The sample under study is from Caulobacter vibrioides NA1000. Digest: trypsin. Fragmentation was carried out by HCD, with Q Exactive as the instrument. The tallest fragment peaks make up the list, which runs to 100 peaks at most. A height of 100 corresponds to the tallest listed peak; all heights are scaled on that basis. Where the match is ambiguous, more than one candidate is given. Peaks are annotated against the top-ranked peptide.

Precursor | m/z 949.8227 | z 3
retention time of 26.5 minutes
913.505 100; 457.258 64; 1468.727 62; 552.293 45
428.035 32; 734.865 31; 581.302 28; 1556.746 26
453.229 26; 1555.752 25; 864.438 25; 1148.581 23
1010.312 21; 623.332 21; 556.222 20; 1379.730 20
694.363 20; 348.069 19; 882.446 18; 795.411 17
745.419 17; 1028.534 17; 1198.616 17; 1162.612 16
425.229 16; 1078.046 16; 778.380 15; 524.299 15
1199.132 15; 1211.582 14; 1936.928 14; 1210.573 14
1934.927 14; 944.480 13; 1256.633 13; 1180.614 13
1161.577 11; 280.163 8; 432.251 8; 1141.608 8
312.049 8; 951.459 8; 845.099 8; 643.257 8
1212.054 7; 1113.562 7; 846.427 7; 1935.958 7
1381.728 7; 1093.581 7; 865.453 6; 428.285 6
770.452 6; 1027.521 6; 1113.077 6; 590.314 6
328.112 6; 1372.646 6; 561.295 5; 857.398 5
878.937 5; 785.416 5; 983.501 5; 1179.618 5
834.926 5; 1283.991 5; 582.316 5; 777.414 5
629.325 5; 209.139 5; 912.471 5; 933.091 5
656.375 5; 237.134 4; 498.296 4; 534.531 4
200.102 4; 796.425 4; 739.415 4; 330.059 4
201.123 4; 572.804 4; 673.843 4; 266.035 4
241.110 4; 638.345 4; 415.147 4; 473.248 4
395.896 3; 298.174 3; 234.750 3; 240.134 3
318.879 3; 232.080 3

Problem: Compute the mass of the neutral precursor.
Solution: With 1.00728 as the proton mass, (m/z − 1.00728) × 3 = 2846.446 Da.

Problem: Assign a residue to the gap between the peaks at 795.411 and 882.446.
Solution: A residue mass of 87.032, that of serine (S), matches the observed gap of 87.035.

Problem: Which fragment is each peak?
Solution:
201.123  int. LS
209.139  int. HV-CO
237.134  int. HV
240.134  int. PAA
280.163  int. SPL-H2O
298.174  int. SPL
328.112  int. PDD
415.147  int. SPDD
425.229  a4
432.251  y3
453.229  b4
457.258  y8(2+)
524.299  a5
552.293  b5
556.222  int. PDDLD
561.295  y4
581.302  b12-H2O(2+)
590.314  b12(2+)
623.332  b6
656.375  y5-H2O
694.363  b7
734.865  y13(2+)
745.419  y6
777.414  b8-H2O
778.380  y14(2+)
795.411  b8
796.425  b16(2+)
834.926  y15(2+)
864.438  b9-H2O
882.446  b9
913.505  y8
983.501  y18(2+)
1028.534  y9
1113.077  y21(2+)
1141.608  y10
1148.581  y22(2+)
1179.618  b12
1256.633  y11
1379.730  b14
1468.727  y13
1555.752  y14
1556.746  y14 isotope
1934.927  b19

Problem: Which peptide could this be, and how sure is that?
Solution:
1) IAMHVAATSPLSLSPDDLDPAAIEREK - 99%

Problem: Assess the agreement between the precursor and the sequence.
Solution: The theoretical value, m/z 949.8234, yields a relative error of -0.8 ppm.

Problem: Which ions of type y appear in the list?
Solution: y3, y4, y6, y8, y9, y10, y11, y13, y14, y15, y18, y21 and y22.